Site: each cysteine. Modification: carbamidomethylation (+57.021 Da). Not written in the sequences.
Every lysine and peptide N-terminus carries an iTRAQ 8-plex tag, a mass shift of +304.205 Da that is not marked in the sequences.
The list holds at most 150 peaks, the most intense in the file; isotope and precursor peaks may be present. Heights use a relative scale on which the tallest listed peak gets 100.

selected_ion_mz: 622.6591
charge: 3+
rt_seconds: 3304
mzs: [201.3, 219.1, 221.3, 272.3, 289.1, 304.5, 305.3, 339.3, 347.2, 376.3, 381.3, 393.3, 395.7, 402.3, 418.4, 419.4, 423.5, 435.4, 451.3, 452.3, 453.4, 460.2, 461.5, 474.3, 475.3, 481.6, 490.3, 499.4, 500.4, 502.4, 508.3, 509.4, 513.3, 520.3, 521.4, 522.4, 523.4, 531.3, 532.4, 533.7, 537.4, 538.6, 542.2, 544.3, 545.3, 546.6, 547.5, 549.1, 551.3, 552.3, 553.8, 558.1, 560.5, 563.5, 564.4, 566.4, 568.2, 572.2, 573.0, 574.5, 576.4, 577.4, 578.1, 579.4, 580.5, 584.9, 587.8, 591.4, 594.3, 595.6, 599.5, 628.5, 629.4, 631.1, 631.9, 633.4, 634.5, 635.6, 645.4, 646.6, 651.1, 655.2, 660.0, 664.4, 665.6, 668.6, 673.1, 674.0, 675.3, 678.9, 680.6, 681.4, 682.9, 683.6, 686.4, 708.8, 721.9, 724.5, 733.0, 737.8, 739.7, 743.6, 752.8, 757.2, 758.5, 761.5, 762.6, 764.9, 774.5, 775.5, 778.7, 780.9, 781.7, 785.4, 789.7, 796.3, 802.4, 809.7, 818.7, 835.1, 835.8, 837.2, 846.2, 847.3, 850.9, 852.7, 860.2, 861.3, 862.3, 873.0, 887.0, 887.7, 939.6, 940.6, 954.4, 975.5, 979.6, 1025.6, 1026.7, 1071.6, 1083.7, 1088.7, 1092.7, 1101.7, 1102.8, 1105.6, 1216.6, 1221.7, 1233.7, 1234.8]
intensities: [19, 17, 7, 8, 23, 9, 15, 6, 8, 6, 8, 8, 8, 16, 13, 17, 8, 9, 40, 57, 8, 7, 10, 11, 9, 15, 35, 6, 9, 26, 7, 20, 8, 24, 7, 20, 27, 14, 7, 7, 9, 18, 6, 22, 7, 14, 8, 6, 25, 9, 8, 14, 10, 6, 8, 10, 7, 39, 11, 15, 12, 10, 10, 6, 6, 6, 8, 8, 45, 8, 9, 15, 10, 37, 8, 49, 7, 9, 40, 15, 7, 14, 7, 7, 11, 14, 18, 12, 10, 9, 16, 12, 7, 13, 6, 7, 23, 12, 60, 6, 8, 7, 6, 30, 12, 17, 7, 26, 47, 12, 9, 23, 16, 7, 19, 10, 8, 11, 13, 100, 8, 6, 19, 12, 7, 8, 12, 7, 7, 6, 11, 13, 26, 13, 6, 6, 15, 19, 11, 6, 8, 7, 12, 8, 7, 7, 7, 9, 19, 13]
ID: NTIQW[+31.9898]LENELNR (high)
Elemental formula: C73[13C]7H128N23[15N]O27 | Error: -1.7 ppm | Intensity explained: 25% | Cleavages seen: 10 of 11 | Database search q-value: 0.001 | Measured neutral mass: 1864.955 Da | Residues the ladder does not order: N11-R12
Peaks accounted for:
mz,ion
289.1,y2
402.3,y3
531.3,y4
645.4,y5
774.5,y6
1105.6,y8
1233.7,y9
419.4,b1
520.3,b2
633.4,b3
761.5,b4
979.6,b5
490.3,b5 2+
1092.7,b6
1221.7,b7
668.6,b8 2+
733.0,b9 2+
789.7,b10 2+
502.4,b2-H2O
743.6,b4-H2O
521.4,b2 isotope
634.5,b3 isotope
646.6,y5 isotope
762.6,b4 isotope
775.5,y6 isotope
1234.8,y9 isotope

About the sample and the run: The sample derives from Rattus rattus. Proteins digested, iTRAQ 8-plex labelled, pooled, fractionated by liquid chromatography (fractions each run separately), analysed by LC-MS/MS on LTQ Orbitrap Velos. The sample: material: INS-1E insulinoma cells; strain: INS-1E. Protein cleavage by trypsin. How were the spectra acquired? On LTQ Orbitrap Velos, using CID. Fragment tolerance: 0.5 m/z.